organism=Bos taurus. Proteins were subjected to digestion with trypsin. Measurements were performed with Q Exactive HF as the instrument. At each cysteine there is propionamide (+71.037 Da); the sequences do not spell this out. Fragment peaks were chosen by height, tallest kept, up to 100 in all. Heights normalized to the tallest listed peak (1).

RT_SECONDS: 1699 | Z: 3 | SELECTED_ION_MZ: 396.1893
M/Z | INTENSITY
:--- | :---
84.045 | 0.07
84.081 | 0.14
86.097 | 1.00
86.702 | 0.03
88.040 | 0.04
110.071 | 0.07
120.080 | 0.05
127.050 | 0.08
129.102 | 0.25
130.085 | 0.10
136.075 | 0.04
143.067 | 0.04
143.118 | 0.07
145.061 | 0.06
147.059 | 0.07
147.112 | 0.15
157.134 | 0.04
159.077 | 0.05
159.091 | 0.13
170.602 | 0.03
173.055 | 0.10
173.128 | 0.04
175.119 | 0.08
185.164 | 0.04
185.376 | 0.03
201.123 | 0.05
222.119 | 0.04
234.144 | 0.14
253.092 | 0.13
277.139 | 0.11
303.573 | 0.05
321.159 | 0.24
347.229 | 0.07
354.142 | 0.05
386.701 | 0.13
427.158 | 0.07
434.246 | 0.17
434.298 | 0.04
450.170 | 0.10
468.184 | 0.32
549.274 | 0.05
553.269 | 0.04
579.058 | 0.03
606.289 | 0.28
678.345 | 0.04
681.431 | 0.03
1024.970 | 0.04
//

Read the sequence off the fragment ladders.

Precursor m/z 396.1893 at 3+ works out to 1185.546 Da neutral mass.

y series, read from the C-terminus, starting from water plus a proton (19.018):
y1 147.112: +128.094 = K
y2 321.159: +174.047 = C(+71.04)
y3 434.246: +113.087 = L/I
y4 549.274: +115.028 = D
y5 606.289: +57.015 = G
Gap from the last y ion to MH+: 580.26 = a stretch of undetermined residues

We read the b series from the N-terminus, starting from a proton (1.007):
b2 253.092: +252.085 = possibly D + H (order not shown)
b3 354.142: +101.050 = T
b? 468.184: +114.042 = a gap consistent with N, or G + G

From b 468.184, y 606.289 and the neutral mass: 113.09 = L/I

Reading, N- to C-terminus: [252.085]T[114.042]LGDLCK (unresolved stretches are given as masses). Leu and Ile weigh the same, so both are written L.

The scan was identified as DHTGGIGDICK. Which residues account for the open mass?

252.085: DH, 252.086 by calculation
114.042: GG, 114.043 by calculation
The peptide's calculated mass is 1185.545 Da.

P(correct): 99%
Fragment matches: 84.081 (K-NH3 immonium), 86.097 (L/I immonium), 88.040 (a1), 110.071 (H immonium), 127.050 (b2^2), 129.102 (y1-H2O), 130.085 (y1-NH3), 145.061 (internal GD-CO), 147.112 (y1), 159.077 (internal TG), 173.055 (internal GD), 253.092 (b2), 321.159 (y2), 354.142 (b3), 434.246 (y3), 450.170 (b5-H2O), 468.184 (b5), 549.274 (y4), 606.289 (y5)